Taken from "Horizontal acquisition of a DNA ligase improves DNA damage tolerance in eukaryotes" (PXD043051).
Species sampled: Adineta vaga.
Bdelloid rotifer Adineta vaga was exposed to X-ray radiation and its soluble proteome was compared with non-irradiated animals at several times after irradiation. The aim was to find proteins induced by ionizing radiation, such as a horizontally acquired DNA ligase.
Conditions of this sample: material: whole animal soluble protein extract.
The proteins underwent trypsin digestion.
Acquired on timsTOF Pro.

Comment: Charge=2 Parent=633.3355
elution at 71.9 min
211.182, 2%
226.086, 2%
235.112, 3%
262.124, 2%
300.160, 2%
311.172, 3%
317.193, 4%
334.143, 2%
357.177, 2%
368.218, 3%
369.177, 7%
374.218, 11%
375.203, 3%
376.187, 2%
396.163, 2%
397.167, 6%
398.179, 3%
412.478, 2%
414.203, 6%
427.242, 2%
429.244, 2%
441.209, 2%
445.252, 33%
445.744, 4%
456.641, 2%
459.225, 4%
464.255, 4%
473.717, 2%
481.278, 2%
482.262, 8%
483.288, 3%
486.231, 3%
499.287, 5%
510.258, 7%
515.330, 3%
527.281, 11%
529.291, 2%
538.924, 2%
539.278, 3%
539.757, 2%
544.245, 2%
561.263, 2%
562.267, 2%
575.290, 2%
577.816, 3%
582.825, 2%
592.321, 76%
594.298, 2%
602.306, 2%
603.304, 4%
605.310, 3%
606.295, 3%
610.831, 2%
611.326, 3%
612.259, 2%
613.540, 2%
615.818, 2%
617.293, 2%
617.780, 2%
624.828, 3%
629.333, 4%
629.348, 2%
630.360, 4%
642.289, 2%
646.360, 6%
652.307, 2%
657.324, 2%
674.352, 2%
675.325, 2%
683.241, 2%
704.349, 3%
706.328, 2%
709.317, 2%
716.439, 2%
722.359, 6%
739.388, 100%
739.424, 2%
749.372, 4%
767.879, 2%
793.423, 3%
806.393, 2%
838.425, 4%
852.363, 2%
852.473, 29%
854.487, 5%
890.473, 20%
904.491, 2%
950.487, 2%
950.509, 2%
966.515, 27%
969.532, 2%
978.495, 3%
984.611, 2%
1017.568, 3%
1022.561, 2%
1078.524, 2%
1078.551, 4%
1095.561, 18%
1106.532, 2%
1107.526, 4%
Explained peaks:
y3 317.193
y4 374.218
y5 445.252
y6 592.321
y7 739.388
y8 852.473
y9 966.515
y10 1095.561
b3 300.160
b4 414.203
b5 527.281
b6 674.352
y6-NH3 575.290
y7-NH3 722.359
y10-NH3 1078.524
y10-H2O²⁺ 539.278
b4-NH3 397.167
b5-NH3 510.258
b6-NH3 657.324
a5 499.287
a6 646.360
parent-NH3²⁺ 624.828
int. IEN 357.177
int. NLF 375.203
Best hit: GIENLFFAGAAR (firm, 99%)
Modified residues: none
Monoisotopic mass: 1264.6564 Da
Explained intensity: 63%
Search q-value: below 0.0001
Residues whose order the peaks leave open: G1-I2, A10-R12